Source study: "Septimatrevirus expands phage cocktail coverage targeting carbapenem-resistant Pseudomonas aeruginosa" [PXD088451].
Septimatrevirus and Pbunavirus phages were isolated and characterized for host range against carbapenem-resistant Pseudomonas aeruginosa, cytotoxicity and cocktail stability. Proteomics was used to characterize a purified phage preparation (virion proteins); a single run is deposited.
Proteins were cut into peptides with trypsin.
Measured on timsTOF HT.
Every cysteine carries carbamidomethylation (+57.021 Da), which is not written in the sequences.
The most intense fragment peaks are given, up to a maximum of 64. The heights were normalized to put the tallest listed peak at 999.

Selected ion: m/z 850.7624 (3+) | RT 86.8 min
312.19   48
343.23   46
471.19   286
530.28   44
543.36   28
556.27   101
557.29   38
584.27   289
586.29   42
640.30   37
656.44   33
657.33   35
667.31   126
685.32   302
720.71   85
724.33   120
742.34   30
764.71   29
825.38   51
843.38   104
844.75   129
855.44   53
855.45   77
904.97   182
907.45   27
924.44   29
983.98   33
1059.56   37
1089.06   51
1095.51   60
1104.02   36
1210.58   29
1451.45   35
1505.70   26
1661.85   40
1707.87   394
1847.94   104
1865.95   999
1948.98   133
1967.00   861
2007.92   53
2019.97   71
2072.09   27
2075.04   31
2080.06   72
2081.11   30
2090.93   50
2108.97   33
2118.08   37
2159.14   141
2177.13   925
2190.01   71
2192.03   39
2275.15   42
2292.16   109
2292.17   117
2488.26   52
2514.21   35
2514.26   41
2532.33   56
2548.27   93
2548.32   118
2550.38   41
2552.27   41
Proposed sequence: [Gln->pyro-Glu]-QFDPLTGTPLTHEACDQLTVVPK
Match probability: 99%
Modified residues: cyclisation to pyroglutamate on the N-terminus
Formula: C113H176N28O37S
Monoisotopic mass: 2549.2472 Da
Error: +7.1 ppm
Matched intensity: 80%
Bond coverage: 12 of 22
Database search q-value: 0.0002
Neutral mass: 2549.265 Da
Order not fixed by the main ion series: Q1-F2, P9-A14, C15-Q17, V21-K23
Peak labels: 343.23 [y_3], 543.36 [y_5], 656.44 [y_6], 1059.56 [y_9], 530.28 [y_9²⁺], 1707.87 [y_15], 904.97 [y_16²⁺], 1865.95 [y_17], 1967.00 [y_18], 2080.06 [y_19], 2177.13 [y_20], 1089.06 [y_20²⁺], 2292.16 [y_21], 471.19 [b_4], 584.27 [b_5], 685.32 [b_6], 742.34 [b_7], 843.38 [b_8], 2007.92 [b_18], 2108.97 [b_19], 557.29 [y_10-NH3²⁺], 1847.94 [y_17-H2O], 1948.98 [y_18-H2O], 2159.14 [y_20-H2O], 2275.15 [y_21-NH3], 667.31 [b_6-H2O], 724.33 [b_7-H2O], 825.38 [b_8-H2O], 2090.93 [b_19-H2O], 2190.01 [b_20-H2O], 1095.51 [b_20-H2O²⁺], 657.33 [a_6], 844.75 [precursor-H2O³⁺], 312.19 [int PLT]